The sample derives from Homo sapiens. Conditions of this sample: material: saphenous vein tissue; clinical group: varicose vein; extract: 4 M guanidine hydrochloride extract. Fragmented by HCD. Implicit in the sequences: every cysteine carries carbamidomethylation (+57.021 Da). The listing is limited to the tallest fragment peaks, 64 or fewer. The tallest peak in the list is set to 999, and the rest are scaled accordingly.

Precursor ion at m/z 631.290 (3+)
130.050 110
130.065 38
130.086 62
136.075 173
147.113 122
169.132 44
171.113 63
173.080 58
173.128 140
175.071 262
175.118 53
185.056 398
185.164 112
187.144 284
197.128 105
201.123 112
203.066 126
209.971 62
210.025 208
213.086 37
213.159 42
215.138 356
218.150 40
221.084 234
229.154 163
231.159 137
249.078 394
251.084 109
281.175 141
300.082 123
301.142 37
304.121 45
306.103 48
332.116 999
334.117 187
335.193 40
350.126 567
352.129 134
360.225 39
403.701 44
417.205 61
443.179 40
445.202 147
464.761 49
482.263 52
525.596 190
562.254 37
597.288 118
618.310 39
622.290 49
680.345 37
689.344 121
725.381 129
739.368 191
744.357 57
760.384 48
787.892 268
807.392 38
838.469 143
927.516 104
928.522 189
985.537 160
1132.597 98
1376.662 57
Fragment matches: 147.113: y1, 335.193: y3, 482.263: y4, 597.288: y5, 725.381: y6, 838.469: y7, 985.537: y8, 1132.597: y9, 1376.662: y11, 739.368: y12^2, 787.892: y13^2, 525.596: y13^3, 203.066: b2, 130.086: y1-17, 185.056: b2-18, 300.082: b3-18, 175.071: a2, 443.179: PTDE internal
Assignment: N[+0.9840]SDPTDEFFLKDFSTK
Probability: 99%
Modified residues: deamidation on N1; Theoretical neutral mass: 1890.8523 Da; Explained intensity: 29%; Source protein: Collagen alpha-3(VI) chain (COL6A3, P12111)